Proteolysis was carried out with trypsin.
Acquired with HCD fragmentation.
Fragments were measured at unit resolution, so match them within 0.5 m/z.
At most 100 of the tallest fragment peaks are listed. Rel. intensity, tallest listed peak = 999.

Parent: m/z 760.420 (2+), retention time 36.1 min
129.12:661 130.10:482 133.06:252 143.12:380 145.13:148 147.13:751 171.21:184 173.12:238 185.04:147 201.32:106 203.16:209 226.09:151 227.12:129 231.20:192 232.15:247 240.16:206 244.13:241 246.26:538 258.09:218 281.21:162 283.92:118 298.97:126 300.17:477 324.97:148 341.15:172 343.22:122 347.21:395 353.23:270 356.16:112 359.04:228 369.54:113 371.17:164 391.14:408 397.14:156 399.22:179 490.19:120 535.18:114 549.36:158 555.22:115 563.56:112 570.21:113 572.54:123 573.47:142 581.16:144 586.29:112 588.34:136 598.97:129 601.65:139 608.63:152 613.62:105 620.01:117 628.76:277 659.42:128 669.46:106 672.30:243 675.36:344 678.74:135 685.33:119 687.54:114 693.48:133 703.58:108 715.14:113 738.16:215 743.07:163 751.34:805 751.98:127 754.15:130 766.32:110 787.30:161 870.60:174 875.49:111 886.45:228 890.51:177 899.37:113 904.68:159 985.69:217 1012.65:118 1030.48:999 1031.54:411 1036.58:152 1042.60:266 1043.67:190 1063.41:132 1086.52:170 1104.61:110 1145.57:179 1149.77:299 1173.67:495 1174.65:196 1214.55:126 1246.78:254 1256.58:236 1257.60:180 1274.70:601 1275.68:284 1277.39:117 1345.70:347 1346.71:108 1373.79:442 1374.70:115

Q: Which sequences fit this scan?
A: GLSILNRGSSGMTVK [confident]

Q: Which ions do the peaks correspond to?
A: 129.12 y1-H2O, 143.12 a2, 147.13 y1, 171.21 b2, 240.16 b3-H2O, 246.26 y2, 258.09 b3, 343.22 a4, 347.21 y3, 353.23 b4-H2O, 371.17 b4, 675.36 y13++, 751.34 parent-H2O++, 766.32 y8, 985.69 b10, 1036.58 y10, 1042.60 b11, 1043.67 b11 M+1, 1149.77 y11, 1173.67 b12, 1174.65 b12 M+1, 1274.70 b13, 1275.68 b13 M+1, 1373.79 b14, 1374.70 b14 M+1

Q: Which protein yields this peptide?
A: Major seminal plasma glycoprotein PSP-I (P35495), residues 97 to 111; the same sequence is also encoded elsewhere (other genes: 3).

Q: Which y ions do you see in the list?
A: y1, y2, y3, y8, y10, y11 and y13.

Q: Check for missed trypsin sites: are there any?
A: Missed sites: 1, after R7.